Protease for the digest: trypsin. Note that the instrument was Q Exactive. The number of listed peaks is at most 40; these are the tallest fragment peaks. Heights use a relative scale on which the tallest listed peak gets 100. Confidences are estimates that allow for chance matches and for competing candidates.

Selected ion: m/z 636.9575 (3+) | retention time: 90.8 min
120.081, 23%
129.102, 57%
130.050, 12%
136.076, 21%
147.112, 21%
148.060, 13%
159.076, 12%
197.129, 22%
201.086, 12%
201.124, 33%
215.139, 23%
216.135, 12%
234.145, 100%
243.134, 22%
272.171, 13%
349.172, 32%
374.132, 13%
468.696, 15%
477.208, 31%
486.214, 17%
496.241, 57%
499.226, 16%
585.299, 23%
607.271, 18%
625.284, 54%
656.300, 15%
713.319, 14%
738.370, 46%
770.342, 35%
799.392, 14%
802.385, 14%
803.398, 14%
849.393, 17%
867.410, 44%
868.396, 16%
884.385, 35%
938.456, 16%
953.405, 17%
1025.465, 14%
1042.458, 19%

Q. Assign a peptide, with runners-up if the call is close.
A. KGPSGNDGGNSAEIEFDSK
Conf.: 0.99

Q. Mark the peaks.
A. 120.081 Imm-F; 129.102 y1-H2O; 147.112 y1; 159.076 int SA; 201.086 int AE; 215.139 int EI-CO; 216.135 y2-H2O; 234.145 y2; 243.134 int EI; 349.172 y3; 374.132 int SGND; 477.208 b11-H2O^2; 486.214 b11^2; 496.241 y4; 607.271 y5-H2O; 625.284 y5; 656.300 b7; 713.319 b8; 738.370 y6; 770.342 b9; 849.393 y7-H2O; 867.410 y7; 884.385 b10; 938.456 y8; 953.405 b11-H2O; 1025.465 y9; 1042.458 b12

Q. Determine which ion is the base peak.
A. Ion: y2. m/z: 234.145. Corresponds to the last 2 residues (SK), charge 1+.

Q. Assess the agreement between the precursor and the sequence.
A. Theoretical m/z = 636.9572, thus error = +0.5 ppm.

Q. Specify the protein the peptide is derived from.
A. GPI anchored protein, putative (AFUA_4G09600, Q4WPK6, Aspergillus fumigatus), residues 504 to 522.